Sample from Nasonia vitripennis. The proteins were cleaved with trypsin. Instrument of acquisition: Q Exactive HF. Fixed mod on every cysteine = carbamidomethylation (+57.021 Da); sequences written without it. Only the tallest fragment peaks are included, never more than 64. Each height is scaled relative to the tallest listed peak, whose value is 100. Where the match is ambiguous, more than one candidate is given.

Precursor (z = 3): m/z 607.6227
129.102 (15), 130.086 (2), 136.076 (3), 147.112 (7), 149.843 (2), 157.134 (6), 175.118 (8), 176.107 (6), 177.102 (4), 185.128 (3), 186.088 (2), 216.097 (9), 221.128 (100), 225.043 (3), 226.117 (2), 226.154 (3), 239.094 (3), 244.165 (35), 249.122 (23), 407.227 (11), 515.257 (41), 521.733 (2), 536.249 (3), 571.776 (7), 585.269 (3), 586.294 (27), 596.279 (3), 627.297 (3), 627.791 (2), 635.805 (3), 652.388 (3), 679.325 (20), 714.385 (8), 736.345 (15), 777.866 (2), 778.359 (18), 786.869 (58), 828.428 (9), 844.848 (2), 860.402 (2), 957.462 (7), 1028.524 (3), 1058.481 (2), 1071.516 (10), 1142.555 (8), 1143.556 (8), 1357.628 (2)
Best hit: TFTNSQANENKAPNER [almost certain]
PTMs: none
Intensity explained: 75%
Backbone bonds with an ion: 13 of 15
Precursor neutral mass: 1819.846 Da
Residues the ladder does not order: P13-E15
Peaks accounted for:
175.12: y1
186.09: int. AN
216.10: int. TN
221.13: a2
249.12: b2
515.26: y4
571.78: y10(2+)
586.29: y5
627.30: y11-NH3(2+)
635.81: y11(2+)
679.33: y12(2+)
714.39: y6
736.35: y13(2+)
777.87: y14-H2O(2+)
778.36: y14-NH3(2+)
786.87: y14(2+)
828.43: y7
860.40: y15(2+)
957.46: y8
1071.52: y9
1142.56: y10
1143.56: y10 isotope
1357.63: y12